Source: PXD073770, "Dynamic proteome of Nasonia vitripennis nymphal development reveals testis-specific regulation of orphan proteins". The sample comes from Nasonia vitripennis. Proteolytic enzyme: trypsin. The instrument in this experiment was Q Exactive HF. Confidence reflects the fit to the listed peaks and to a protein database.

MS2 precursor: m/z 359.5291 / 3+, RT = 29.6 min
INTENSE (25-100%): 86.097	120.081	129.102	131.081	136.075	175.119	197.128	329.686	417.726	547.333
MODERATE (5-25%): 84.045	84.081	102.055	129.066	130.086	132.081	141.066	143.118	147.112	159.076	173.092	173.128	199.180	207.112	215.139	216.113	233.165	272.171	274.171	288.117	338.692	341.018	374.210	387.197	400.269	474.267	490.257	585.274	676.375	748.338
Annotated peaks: 175.119 y1; 272.171 y2; 400.269 y3; 547.333 y4; 274.171 y4(2+); 676.375 y5; 338.692 y5(2+); 374.210 y6(2+); 417.726 y7(2+); 474.267 y8(2+); 329.686 y5-H2O(2+); 102.055 a1; 215.139 a2; 131.081 internal SA-CO; 141.066 internal SA-H2O; 159.076 internal SA; 288.117 internal SAE; 84.045 imm E-H2O; 84.081 imm K-NH3; 86.097 imm L/I; 120.081 imm F
Matches:
1) ELSAEFKPR (0.99)
Formula: C48H77N13O15; Calculated monoisotopic mass: 1075.5662 Da; Share of listed intensity explained: 63%; Backbone bonds with an ion: 8 of 8; From protein: Chitinase (A0A7M7QHC3); Protein's organism: Nasonia vitripennis; Residues whose order the peaks leave open: none